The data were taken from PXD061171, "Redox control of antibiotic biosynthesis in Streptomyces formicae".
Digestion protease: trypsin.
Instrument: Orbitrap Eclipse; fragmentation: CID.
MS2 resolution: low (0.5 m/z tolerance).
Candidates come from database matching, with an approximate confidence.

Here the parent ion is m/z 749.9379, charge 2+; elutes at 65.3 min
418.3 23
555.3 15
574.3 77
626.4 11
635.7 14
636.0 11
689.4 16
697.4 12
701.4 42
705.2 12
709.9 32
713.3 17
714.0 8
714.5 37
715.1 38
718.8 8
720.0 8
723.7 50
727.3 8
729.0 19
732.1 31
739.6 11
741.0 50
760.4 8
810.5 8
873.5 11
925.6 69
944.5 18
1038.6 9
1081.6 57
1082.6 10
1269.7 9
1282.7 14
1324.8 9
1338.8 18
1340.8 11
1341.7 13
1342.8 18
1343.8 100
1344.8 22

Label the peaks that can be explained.
m/z 574.3: y5
m/z 689.4: y6 +D
m/z 760.4: y7 +A
m/z 873.5: y8 +L
m/z 944.5: y9 +A
m/z 1081.6: y10 +H
m/z 418.3: b1 +(tmtpro)-L
m/z 555.3: b2 +H
m/z 626.4: b3 +A
m/z 739.6: b4 +L
m/z 810.5: b5 +A
m/z 925.6: b6 +D
m/z 1038.6: b7 +L
m/z 1324.8: b10 +SAQ
m/z 741.0: precursor-18^2
m/z 1082.6: y10 13C

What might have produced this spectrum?
(tmtpro)-LHALADLSAQR (confident)

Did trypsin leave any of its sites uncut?
No.

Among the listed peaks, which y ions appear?
y5, y6, y7, y8, y9 and y10.

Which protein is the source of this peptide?
chorismate mutase (KY5_7676, A0A291QMI0), residues 53 to 63.

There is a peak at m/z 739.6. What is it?
The m/z 739.6 peak is b4, meaning the first 4 residues (LHAL), charge 1+.